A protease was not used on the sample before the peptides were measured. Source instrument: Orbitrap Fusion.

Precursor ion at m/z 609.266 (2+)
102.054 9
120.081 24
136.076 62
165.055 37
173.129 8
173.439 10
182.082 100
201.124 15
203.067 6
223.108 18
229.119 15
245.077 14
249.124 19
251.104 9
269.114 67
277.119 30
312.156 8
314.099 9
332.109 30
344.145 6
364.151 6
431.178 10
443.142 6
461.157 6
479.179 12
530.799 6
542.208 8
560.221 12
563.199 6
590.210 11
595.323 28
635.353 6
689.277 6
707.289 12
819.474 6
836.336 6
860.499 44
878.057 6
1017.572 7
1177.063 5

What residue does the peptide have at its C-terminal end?
Y (tyrosine).

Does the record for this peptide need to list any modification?
No, there is none to report.

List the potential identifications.
FESDEVELSY
ID confidence: 0.99

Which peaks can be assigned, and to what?
120.081 = immonium F, 136.076 = immonium Y, 173.129 = internal-LS-CO, 182.082 = y1, 201.124 = internal-LS, 203.067 = internal-SD, 229.119 = internal-EV, 245.077 = internal-DE, 249.124 = a2, 251.104 = y2-H2O, 269.114 = y2, 277.119 = b2, 314.099 = internal-ESD-H2O, 332.109 = internal-ESD, 344.145 = internal-DEV, 364.151 = b3, 431.178 = internal-SDEV, 479.179 = b4, 590.210 = b5-H2O, 689.277 = b6-H2O, 707.289 = b6, 836.336 = b7